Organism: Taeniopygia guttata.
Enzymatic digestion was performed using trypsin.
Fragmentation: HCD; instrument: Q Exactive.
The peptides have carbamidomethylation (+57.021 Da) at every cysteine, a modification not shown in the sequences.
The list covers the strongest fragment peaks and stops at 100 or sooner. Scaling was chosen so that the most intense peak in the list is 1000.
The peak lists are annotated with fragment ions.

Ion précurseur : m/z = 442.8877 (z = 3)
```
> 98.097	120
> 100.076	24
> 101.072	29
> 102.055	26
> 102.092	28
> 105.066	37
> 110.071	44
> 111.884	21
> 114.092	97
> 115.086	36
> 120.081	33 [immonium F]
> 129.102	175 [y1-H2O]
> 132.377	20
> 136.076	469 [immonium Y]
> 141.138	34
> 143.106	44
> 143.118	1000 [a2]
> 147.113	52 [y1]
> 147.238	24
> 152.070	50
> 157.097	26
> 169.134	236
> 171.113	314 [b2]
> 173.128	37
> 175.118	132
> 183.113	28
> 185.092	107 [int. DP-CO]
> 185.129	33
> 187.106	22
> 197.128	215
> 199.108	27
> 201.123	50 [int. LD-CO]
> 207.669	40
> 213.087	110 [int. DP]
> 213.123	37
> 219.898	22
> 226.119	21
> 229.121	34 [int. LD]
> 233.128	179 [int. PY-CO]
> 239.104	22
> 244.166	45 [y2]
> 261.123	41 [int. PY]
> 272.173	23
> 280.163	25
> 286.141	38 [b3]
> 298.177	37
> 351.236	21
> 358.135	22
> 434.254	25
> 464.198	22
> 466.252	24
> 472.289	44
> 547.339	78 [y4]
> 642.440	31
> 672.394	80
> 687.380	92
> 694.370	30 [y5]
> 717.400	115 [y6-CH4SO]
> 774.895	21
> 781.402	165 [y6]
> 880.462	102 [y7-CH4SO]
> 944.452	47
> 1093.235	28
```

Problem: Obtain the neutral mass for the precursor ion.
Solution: 1325.641 Da; that is (m/z − 1.00728) times 3.

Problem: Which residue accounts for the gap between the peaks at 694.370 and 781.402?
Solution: The spacing of 87.032 matches serine (S), whose residue mass is 87.032.

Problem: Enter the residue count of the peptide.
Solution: Peptide length = 11 residues.

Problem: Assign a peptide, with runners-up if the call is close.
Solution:
#1 GLDPYSM[Oxidation]FRPK, 0.99

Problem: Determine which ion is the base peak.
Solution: m/z 143.118 represents a2, namely the first 2 residues (GL), charge 1+, minus CO.

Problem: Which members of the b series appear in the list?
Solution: b2 and b3.